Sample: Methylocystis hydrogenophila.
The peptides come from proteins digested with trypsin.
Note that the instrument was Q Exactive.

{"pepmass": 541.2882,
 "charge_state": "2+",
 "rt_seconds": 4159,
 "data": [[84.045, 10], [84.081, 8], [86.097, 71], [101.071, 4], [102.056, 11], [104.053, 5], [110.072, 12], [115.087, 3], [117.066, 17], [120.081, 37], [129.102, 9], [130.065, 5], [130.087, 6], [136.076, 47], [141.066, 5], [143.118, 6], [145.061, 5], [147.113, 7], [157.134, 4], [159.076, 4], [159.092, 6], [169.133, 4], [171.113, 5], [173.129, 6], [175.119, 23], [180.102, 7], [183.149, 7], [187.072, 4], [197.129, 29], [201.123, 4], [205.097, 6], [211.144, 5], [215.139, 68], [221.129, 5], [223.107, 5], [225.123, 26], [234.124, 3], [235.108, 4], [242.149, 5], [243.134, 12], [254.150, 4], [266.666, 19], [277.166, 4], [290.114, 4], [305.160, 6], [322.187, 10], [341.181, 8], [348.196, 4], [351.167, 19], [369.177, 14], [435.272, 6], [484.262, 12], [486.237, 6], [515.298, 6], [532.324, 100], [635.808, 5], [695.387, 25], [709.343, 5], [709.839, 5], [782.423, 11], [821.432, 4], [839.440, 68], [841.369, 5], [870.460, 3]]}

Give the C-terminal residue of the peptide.
Arginine (R)

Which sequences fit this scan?
ELGSYPIFR
Posterior probability: 99%
Could also be: none close

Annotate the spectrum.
{"175.119": "y(1)", "322.187": "y(2)", "435.272": "y(3)", "532.324": "y(4)", "266.666": "y(4)++", "695.387": "y(5)", "348.196": "y(5)++", "782.423": "y(6)", "839.440": "y(7)", "243.134": "b(2)", "305.160": "y(2)-NH3", "515.298": "y(4)-NH3", "821.432": "y(7)-H2O", "225.123": "b(2)-H2O", "369.177": "b(4)-H2O", "102.056": "a(1)", "215.139": "a(2)", "117.066": "internal GS-CO", "143.118": "internal LG-CO", "145.061": "internal GS", "171.113": "internal LG", "183.149": "internal PI-CO", "211.144": "internal PI", "84.045": "immonium E-H2O", "86.097": "immonium L/I", "120.081": "immonium F", "136.076": "immonium Y"}

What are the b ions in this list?
b2.

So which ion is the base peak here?
m/z 532.324 is y(4): the last 4 residues (PIFR), charge 1+.

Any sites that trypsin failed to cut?
None.